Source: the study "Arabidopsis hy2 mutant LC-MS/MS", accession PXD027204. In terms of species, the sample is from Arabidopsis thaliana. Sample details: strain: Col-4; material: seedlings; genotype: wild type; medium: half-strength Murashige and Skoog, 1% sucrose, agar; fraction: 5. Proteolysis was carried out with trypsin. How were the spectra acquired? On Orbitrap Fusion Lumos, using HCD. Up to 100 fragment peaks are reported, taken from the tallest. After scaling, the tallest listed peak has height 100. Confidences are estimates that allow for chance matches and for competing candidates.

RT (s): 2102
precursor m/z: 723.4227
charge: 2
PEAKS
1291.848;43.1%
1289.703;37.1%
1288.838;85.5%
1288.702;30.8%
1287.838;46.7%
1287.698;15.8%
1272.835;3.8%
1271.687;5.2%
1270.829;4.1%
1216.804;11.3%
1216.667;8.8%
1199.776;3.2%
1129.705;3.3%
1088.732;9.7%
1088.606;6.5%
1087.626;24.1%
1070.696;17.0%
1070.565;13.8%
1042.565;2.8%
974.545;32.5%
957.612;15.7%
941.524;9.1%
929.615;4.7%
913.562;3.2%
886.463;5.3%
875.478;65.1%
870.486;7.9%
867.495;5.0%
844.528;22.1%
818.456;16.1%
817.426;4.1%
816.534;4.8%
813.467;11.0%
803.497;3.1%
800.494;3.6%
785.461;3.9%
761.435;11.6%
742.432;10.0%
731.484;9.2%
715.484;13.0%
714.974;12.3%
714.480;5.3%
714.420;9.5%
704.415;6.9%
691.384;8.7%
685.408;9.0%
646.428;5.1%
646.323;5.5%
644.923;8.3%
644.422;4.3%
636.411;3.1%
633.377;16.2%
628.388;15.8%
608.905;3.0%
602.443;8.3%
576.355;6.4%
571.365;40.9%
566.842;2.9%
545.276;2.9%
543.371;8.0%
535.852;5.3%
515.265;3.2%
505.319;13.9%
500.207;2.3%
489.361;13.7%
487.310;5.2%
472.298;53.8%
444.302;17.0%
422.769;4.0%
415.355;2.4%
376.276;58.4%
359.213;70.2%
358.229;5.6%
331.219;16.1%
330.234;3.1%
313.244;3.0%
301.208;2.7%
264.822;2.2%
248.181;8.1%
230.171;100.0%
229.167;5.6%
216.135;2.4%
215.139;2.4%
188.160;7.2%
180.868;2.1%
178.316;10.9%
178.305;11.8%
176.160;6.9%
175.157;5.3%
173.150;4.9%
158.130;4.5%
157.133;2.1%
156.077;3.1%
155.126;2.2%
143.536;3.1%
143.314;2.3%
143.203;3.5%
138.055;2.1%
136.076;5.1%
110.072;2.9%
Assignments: 376.276 = y1 +K[+229.1629], 505.319 = y2 +E, 576.355 = y3 +A, 633.377 = y4 +G, 704.415 = y5 +A, 761.435 = y6 +G, 818.456 = y7 +G, 875.478 = y8 +G, 974.545 = y9 +V, 1087.626 = y10 +L, 359.213 = b1 +[+229.1629]-E, 472.298 = b2 +L, 571.365 = b3 +V, 628.388 = b4 +G, 685.408 = b5 +G, 742.432 = b6 +G, 813.467 = b7 +A, 870.486 = b8 +G, 941.524 = b9 +A, 1070.565 = b10 +E, 487.310 = y2-H2O, 331.219 = a1, 444.302 = a2, 543.371 = a3, 714.420 = precursor-H2O++, 230.171 = whole tag
Best candidate: [+229.1629]-ELVGGGAGAEK[+229.1629] (prob. 99%)
Modified residues: a TMT 6/10/11-plex tag on the N-terminus and a TMT 6/10/11-plex tag on K11 | Molecular formula: C57[13C]8H110N14[15N]2O20 | Error: +1.2 ppm | Matched intensity: 50% | Stretches of unproven order: none